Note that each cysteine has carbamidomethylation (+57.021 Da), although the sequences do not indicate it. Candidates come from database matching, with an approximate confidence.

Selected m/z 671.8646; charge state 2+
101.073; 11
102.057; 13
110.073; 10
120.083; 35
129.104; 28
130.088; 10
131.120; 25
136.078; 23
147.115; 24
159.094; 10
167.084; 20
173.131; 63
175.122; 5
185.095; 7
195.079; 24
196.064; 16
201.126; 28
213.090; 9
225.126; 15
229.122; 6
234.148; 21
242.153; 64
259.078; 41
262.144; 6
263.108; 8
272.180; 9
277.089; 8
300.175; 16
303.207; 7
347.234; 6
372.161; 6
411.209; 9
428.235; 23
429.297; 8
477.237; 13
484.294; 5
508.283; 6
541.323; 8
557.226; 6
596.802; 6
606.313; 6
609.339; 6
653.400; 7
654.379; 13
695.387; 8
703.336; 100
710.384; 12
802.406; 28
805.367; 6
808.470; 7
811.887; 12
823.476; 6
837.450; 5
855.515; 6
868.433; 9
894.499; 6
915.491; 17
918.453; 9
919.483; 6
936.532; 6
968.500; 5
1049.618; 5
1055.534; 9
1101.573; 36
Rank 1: LQWLVPESNEK
Conf.: near certain
PTMs: none
Monoisotopic mass: 1341.6929 Da
Backbone bonds with an ion: 6 of 10
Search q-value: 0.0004
Species: Brochothrix thermosphacta
Neutral mass: 1341.715 Da
Peak annotations: 147.115 (y1), 477.237 (y4), 703.336 (y6), 802.406 (y7), 915.491 (y8), 1101.573 (y9), 242.153 (b2), 428.235 (b3), 541.323 (b4), 129.104 (y1-H2O), 130.088 (y1-NH3), 606.313 (y10-H2O(2+)), 225.126 (b2-NH3), 411.209 (b3-NH3), 557.226 (internal PESNE), 101.073 (imm Q), 102.057 (imm E), 159.094 (imm W)

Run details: The sample: material: bacterial cells; medium: meat simulation medium; time: exponential growth phase. Protease used: trypsin. These are HCD spectra acquired on Q Exactive HF-X.